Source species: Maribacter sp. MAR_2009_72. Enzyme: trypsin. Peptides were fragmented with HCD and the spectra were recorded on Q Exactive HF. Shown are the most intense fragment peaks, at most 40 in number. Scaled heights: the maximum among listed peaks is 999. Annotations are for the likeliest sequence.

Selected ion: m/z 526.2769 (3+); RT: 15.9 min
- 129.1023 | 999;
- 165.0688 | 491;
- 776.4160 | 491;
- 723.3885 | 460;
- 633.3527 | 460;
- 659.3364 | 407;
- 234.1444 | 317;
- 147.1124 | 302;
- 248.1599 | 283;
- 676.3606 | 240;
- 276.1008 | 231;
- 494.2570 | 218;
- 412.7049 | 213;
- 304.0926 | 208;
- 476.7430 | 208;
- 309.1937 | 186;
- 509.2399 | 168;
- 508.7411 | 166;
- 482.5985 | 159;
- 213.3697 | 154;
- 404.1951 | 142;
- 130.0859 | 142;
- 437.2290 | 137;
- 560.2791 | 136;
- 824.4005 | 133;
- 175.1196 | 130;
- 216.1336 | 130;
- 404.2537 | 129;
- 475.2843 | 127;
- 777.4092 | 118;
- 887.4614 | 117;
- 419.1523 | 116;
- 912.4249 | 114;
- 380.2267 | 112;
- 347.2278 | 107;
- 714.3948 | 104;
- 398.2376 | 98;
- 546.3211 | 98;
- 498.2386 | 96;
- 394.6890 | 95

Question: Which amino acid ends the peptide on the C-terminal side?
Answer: Lysine (K).

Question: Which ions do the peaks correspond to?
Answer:
mz,ion
129.1023,y1-H2O
130.0859,y1-NH3
147.1124,y1
216.1336,y2-H2O
234.1444,y2
347.2278,y3
394.6890,b6^2+
475.2843,y4
659.3364,y11^2+
676.3606,y6
723.3885,y12^2+

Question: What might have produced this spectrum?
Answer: MKDREQINSQISK
Certainty: near certain, 99%

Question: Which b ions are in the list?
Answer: b6.

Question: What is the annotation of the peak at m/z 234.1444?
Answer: m/z 234.1444 is y2: the last 2 residues (SK), charge 1+.

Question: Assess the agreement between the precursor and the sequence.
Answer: Referenced to the computed m/z of 526.2752, the error is +3.2 ppm.